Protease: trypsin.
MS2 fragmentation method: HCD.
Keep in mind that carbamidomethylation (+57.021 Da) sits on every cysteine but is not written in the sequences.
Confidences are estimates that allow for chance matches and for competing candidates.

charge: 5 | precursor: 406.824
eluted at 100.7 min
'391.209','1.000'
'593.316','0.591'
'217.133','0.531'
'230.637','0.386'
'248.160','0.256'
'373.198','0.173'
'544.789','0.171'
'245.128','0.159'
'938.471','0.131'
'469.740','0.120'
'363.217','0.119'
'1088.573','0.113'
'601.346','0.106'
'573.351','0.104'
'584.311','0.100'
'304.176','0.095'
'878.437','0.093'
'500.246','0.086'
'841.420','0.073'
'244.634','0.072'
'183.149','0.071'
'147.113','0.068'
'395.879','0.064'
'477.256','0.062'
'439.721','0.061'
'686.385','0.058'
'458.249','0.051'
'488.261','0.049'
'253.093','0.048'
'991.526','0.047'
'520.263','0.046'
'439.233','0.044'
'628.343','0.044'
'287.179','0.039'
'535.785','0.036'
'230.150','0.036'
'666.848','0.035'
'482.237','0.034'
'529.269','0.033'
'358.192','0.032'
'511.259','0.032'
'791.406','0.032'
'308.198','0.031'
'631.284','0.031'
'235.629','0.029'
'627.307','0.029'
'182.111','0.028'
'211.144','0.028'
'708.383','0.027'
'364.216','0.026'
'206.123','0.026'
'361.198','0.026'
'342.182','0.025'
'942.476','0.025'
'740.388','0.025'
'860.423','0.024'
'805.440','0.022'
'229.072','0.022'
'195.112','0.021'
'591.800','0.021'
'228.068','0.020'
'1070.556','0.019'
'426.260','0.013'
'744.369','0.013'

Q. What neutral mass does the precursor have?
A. Computed: 2029.084 Da. Method: (m/z − 1.00728) × 5.

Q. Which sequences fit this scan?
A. RFSPIPFPPLSYKHDTK
ID confidence: 0.99

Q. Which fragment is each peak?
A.
147.113,y1
183.149,int PI-CO
195.112,int PP
211.144,int PI
217.133,int PF-CO
230.150,y2-H2O
235.629,b4-H2O++
244.634,b4++
245.128,int PF
248.160,y2
253.093,int HD
304.176,b2
308.198,int PIP
342.182,int PFP
363.217,a3
373.198,b3-H2O
391.209,b3
395.879,y10+++
439.233,int PFPP
439.721,y7++
477.256,y12+++
482.237,y4-H2O
488.261,b4
500.246,y4
535.785,y9-H2O++
544.789,y9++
573.351,a5
593.316,y10++
601.346,b5
628.343,y5
666.848,y11++
686.385,int PPLSYK
791.406,y6
860.423,y7-H2O
878.437,y7
991.526,y8
1070.556,y9-H2O
1088.573,y9